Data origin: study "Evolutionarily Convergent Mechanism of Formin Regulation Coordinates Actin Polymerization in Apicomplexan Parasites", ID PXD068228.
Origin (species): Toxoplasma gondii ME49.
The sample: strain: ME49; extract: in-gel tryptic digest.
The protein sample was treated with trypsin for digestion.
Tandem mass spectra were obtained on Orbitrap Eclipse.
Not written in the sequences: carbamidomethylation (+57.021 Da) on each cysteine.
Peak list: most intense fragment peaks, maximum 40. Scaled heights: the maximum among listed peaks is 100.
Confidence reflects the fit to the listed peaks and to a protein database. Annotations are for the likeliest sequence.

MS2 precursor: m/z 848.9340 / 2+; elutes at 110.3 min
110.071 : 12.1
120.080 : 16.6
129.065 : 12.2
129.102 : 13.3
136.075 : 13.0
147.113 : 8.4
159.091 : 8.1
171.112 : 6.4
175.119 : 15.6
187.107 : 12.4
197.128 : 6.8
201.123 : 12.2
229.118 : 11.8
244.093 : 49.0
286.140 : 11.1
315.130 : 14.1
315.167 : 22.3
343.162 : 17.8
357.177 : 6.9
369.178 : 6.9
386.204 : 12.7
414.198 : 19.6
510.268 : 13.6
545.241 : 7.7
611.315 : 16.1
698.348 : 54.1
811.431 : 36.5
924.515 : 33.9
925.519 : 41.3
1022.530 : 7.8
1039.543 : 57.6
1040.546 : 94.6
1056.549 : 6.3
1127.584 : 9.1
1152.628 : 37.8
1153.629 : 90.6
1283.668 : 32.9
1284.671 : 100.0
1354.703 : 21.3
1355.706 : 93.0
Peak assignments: 175.119 y1, 510.268 y4, 611.315 y5, 698.348 y6, 811.431 y7, 924.515 y8, 1039.543 y9, 1152.628 y10, 1283.668 y11, 1354.703 y12, 129.065 b2, 244.093 b3, 343.162 b4, 414.198 b5, 545.241 b6, 315.167 a4, 386.204 a5, 171.112 int VA, 201.123 int LS, 229.118 int LD, 286.140 int ADV, 357.177 int ADVA, 120.080 imm(F)
Putative peptide: GADVAMLDLLSTSFTR (high, 99%)
PTMs: none; Molecular formula: C73H121N19O25S; Matched intensity: 49%; Bond coverage: 12 of 15; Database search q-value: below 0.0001; Organism: Toxoplasma gondii; Measured neutral mass: 1695.853 Da; Order not shown by the fragments: G1-A2, S13-T15